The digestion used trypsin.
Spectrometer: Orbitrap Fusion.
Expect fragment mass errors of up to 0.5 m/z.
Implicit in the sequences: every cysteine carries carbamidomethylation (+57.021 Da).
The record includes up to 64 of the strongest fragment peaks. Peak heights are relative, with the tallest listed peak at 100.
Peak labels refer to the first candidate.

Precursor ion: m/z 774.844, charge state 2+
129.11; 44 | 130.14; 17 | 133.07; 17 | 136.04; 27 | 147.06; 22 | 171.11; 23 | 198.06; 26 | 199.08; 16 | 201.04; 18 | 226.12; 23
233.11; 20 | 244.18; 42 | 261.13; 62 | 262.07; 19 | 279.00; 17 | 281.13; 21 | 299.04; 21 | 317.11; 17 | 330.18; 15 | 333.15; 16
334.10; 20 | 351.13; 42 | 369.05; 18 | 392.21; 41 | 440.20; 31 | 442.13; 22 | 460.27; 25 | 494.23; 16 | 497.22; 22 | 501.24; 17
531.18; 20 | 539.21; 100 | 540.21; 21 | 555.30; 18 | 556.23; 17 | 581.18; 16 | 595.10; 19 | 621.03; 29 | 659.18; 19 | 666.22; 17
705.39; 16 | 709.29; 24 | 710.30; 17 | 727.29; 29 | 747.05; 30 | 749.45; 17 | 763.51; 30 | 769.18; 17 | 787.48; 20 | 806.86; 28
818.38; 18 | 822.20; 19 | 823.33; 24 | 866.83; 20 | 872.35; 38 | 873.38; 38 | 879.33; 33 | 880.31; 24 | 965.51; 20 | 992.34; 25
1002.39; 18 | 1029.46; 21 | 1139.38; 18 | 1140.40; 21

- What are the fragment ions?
  129.11 -> y_1-18, 136.04 -> imm Y, 147.06 -> y_1, 198.06 -> b_2-18, 261.13 -> y_2, 299.04 -> b_3-18, 317.11 -> b_3, 392.21 -> y_3, 501.24 -> y_8^2+, 531.18 -> b_5-17, 539.21 -> y_4, 540.21 -> y_4 isotope, 659.18 -> b_6-18, 709.29 -> y_6, 822.20 -> b_7-18, 823.33 -> b_7-17, 872.35 -> y_7, 879.33 -> b_8-18, 992.34 -> b_9-18, 1139.38 -> b_10-18, 1140.40 -> b_10-17

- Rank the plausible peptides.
  QSTCAEYGIFMNK 0.99

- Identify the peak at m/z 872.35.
  At m/z 872.35 the ion is y_7, which denotes the last 7 residues (YGIFMNK), charge 1+.

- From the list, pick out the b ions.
  b3.